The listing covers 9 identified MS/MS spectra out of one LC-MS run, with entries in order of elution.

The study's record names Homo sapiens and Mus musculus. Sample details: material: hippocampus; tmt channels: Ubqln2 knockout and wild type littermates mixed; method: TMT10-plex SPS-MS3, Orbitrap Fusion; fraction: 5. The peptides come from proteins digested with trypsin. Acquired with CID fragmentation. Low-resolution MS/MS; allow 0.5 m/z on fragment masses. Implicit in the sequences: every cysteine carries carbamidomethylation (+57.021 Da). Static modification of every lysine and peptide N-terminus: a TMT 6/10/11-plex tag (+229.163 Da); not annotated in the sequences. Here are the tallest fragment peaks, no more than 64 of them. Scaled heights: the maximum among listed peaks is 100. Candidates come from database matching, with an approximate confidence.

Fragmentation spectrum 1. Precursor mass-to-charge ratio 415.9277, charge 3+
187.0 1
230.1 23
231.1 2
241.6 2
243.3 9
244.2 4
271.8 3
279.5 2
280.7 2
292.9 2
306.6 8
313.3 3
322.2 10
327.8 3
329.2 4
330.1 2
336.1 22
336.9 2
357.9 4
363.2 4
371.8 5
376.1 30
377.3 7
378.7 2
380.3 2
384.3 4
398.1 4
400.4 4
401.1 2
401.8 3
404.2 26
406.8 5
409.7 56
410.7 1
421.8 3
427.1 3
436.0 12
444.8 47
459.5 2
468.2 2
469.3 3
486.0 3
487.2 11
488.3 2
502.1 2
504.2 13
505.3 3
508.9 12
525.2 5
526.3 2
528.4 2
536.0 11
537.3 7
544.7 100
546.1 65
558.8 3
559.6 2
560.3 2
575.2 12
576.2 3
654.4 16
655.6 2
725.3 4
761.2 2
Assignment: VRGEAQK
Confidence: 0.99
Modifications: only the fixed ones | Matched intensity: 33% | Bonds covered: 5 of 6 | Order not fixed by the main ion series: G3-E4
Marked peaks: 243.3 is b2++, 329.2 is b1, 336.1 is b4++, 371.8 is b5++, 376.1 is y1, 377.3 is y1 isotope, 409.7 is precursor-H2O+++, 436.0 is b6++, 468.2 is b2-NH3, 487.2 is y2-NH3, 488.3 is y2-NH3 isotope, 504.2 is y2, 505.3 is y2 isotope, 525.2 is b3-NH3, 526.3 is b3-NH3 isotope, 575.2 is y3, 576.2 is y3 isotope, 761.2 is y5

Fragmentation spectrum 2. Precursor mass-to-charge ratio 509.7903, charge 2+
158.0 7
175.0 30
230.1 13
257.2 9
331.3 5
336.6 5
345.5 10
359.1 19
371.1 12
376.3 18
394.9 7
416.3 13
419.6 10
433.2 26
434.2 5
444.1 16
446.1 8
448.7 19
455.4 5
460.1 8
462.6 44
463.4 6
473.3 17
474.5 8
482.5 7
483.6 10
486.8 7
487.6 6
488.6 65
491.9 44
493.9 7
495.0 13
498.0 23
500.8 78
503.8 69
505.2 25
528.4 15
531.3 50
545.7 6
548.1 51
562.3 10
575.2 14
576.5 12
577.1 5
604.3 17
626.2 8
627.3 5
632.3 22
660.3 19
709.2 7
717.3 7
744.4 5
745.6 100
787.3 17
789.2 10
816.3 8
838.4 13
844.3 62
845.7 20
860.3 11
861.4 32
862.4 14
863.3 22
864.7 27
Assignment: EESGLVR
Confidence: 0.99
Modifications: only the fixed ones | Matched intensity: 28% | Bonds covered: 5 of 6 | Protein match: Large ribosomal subunit protein uL10m (Mrpl10, Q3TBW2) | Order not fixed by the main ion series: L5-V6
Marked peaks: 158.0 is y1-NH3, 175.0 is y1, 257.2 is y2-NH3 or y5-H2O++, 359.1 is b1, 444.1 is y4, 500.8 is precursor-H2O++, 531.3 is y5, 575.2 is b3, 604.3 is a4, 632.3 is b4, 660.3 is y6, 717.3 is a5, 844.3 is b6

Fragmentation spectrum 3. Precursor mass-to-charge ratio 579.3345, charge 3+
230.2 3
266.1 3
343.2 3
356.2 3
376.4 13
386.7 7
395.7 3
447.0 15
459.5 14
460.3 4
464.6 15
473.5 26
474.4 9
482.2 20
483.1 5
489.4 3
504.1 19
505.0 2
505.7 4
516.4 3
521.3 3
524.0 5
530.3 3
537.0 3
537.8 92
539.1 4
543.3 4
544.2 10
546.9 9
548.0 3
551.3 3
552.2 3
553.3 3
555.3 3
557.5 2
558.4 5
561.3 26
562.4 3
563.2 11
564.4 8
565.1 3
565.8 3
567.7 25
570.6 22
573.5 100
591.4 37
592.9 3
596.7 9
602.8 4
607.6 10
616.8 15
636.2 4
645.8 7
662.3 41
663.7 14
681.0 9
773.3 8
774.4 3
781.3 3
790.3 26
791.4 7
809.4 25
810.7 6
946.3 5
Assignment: GVSAPPAHQASGAK
Confidence: 0.99
Modifications: only the fixed ones | Matched intensity: 48% | Bonds covered: 8 of 13 | Protein match: Sorting nexin (Snx18, Q8C788) | Order not fixed by the main ion series: G1-A4, P5-A7
Marked peaks: 376.4 is y1, 447.0 is y2, 464.6 is y7++ or b8-H2O++, 473.5 is b8++, 504.1 is y3, 505.0 is y3 isotope, 537.8 is b9++, 544.2 is b4, 591.4 is y4, 596.7 is y10++, 607.6 is b11-H2O++, 616.8 is b11++, 662.3 is y5, 681.0 is b13++, 790.3 is y6, 809.4 is b7, 946.3 is b8

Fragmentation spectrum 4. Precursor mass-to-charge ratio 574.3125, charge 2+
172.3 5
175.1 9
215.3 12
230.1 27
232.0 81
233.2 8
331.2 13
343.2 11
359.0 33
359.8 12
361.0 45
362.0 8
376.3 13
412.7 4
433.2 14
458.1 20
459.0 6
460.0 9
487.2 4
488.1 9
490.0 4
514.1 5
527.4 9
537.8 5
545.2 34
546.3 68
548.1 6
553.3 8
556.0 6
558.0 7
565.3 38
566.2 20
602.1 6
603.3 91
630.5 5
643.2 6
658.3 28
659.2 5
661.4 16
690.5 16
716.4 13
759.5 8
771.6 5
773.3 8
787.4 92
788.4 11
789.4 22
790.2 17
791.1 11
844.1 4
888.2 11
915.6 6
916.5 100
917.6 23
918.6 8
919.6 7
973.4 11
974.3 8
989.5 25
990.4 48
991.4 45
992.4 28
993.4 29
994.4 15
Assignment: EVSLEEGR
Confidence: 0.99
Modifications: only the fixed ones | Matched intensity: 56% | Bonds covered: 7 of 7 | Order not fixed by the main ion series: none
Marked peaks: 175.1 is y1, 232.0 is y2, 331.2 is a1, 343.2 is y3-H2O, 359.0 is b1, 361.0 is y3, 362.0 is y3 isotope, 458.1 is b2, 459.0 is b2 isotope, 490.0 is y4, 527.4 is b3-H2O, 545.2 is b3, 565.3 is precursor-H2O++, 603.3 is y5, 658.3 is b4, 659.2 is b4 isotope, 690.5 is y6, 787.4 is b5, 788.4 is b5 isotope, 789.4 is y7, 916.5 is b6, 917.6 is b6 isotope, 973.4 is b7, 974.3 is b7 isotope

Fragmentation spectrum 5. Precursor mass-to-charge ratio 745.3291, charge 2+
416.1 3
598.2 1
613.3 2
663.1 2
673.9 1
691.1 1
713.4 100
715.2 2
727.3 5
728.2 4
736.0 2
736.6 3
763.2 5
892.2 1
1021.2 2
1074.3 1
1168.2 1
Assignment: ADMTDEEFM[+15.9949]R
Confidence: 0.90
Modifications: oxidation on M9 | Matched intensity: 11% | Bonds covered: 3 of 9 | Protein match: Protein bassoon (Bsn, O88737) | Order not fixed by the main ion series: A1-D2, M3-D5, E7-R10
Marked peaks: 416.1 is b2, 598.2 is y4, 727.3 is y5, 763.2 is b5, 892.2 is b6

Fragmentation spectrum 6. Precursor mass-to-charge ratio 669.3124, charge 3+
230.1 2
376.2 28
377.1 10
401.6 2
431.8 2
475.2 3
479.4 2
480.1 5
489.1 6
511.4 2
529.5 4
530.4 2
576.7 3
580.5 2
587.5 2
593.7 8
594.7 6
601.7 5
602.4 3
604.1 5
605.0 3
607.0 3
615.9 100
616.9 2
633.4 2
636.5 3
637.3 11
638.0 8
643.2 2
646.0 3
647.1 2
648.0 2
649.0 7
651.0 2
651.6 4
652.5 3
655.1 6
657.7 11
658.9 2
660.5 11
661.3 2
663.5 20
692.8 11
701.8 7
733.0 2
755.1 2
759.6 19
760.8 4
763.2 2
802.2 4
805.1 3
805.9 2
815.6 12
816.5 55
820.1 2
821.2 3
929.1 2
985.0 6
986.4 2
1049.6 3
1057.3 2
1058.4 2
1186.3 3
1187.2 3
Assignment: CESCYGAESEDIK
Confidence: 0.99
Modifications: only the fixed ones | Matched intensity: 33% | Bonds covered: 6 of 12 | Protein match: Endoplasmic reticulum-Golgi intermediate compartment protein 3 (Ergic3, Q9CQE7) | Order not fixed by the main ion series: C1-A7
Marked peaks: 376.2 is y1, 377.1 is y1 isotope, 475.2 is y6++, 489.1 is y2, 593.7 is b8++, 604.1 is y3, 637.3 is b9++, 663.5 is precursor-H2O+++, 692.8 is b10-H2O++, 701.8 is b10++, 759.6 is b11++, 802.2 is y5-H2O, 815.6 is b12++, 820.1 is y5, 1057.3 is b7, 1058.4 is b7 isotope, 1186.3 is b8

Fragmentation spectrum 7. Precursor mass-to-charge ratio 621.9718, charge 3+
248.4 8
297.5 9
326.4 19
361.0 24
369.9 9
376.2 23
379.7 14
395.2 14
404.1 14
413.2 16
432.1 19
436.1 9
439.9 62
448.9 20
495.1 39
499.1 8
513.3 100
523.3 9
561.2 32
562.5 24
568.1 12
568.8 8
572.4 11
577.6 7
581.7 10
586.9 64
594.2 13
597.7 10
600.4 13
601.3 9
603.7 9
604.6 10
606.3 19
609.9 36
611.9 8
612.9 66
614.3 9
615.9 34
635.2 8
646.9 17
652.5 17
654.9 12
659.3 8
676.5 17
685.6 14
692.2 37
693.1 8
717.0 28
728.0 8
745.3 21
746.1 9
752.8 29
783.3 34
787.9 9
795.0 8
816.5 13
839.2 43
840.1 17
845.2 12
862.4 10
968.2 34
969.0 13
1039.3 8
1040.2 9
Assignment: QHVGSSAEFMEAWR
Confidence: 0.99
Modifications: only the fixed ones | Matched intensity: 48% | Bonds covered: 10 of 13 | Order not fixed by the main ion series: Q1-H2, G4-S6
Marked peaks: 248.4 is b2++, 297.5 is b3++, 361.0 is y2, 413.2 is b6++, 432.1 is y3, 448.9 is b7++, 495.1 is b2, 513.3 is b8++, 561.2 is y4, 577.6 is b9-H2O++, 586.9 is b9++, 594.2 is b3, 615.9 is precursor-H2O+++, 652.5 is b10++, 692.2 is y5, 693.1 is y5 isotope, 717.0 is b11++, 839.2 is y6, 840.1 is y6 isotope, 845.2 is b13++, 968.2 is y7, 969.0 is y7 isotope, 1039.3 is y8

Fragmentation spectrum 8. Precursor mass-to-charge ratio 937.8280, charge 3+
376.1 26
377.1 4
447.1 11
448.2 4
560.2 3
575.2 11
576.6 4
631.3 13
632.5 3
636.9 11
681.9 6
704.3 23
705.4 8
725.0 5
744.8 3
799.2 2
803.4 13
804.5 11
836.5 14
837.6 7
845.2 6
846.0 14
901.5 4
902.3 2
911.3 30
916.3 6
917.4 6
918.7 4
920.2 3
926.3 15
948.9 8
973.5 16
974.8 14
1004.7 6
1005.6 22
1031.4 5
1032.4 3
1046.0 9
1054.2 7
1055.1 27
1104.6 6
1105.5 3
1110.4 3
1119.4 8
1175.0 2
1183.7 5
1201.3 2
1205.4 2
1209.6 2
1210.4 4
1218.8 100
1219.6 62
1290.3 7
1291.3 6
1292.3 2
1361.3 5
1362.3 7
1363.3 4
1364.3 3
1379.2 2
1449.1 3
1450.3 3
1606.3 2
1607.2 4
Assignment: QTTAPATMSTAASGTTMGLVEQAK
Confidence: 0.99
Modifications: only the fixed ones | Matched intensity: 47% | Bonds covered: 12 of 23 | Order not fixed by the main ion series: Q1-T3, P5-A6, T7-M8, S9-S13, G14-T16, G18-L19
Marked peaks: 376.1 is y1, 377.1 is y1 isotope, 447.1 is y2, 448.2 is y2 isotope, 560.2 is b3, 575.2 is y3, 631.3 is b4, 632.5 is b4 isotope, 704.3 is y4, 705.4 is y4 isotope, 725.0 is b13++, 799.2 is b6, 803.4 is y5, 911.3 is b17-H2O++, 973.5 is y7, 1031.4 is b8, 1032.4 is b8 isotope, 1046.0 is b20-H2O++ or b20-NH3++, 1104.6 is y8, 1105.5 is y8 isotope, 1209.6 is b23-H2O++, 1218.8 is b23++

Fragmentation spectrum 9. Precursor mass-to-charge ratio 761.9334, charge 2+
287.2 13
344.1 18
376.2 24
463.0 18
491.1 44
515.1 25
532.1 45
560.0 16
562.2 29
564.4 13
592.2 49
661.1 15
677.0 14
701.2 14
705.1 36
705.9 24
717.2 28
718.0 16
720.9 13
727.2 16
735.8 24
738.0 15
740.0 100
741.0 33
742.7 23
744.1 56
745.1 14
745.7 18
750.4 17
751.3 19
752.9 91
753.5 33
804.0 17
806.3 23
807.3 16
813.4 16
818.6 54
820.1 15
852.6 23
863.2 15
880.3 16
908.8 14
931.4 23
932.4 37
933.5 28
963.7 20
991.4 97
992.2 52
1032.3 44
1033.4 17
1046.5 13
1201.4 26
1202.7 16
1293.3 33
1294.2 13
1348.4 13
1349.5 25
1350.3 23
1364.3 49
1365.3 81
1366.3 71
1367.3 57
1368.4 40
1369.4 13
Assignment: GGFTLTGQPIFR
Confidence: 0.99
Modifications: only the fixed ones | Matched intensity: 32% | Bonds covered: 7 of 11 | Protein match: Sodium/calcium exchanger 1 (Slc8a1, Q68FL0) | Order not fixed by the main ion series: G1-G2, L5-T6, P9-I10, F11-R12
Marked peaks: 344.1 is b2, 491.1 is b3, 515.1 is y4-NH3, 532.1 is y4, 592.2 is b4, 717.2 is y6, 718.0 is y6 isotope, 752.9 is precursor-H2O++, 806.3 is b6, 863.2 is b7, 931.4 is y8, 991.4 is b8, 992.2 is b8 isotope, 1032.3 is y9, 1033.4 is y9 isotope, 1201.4 is b10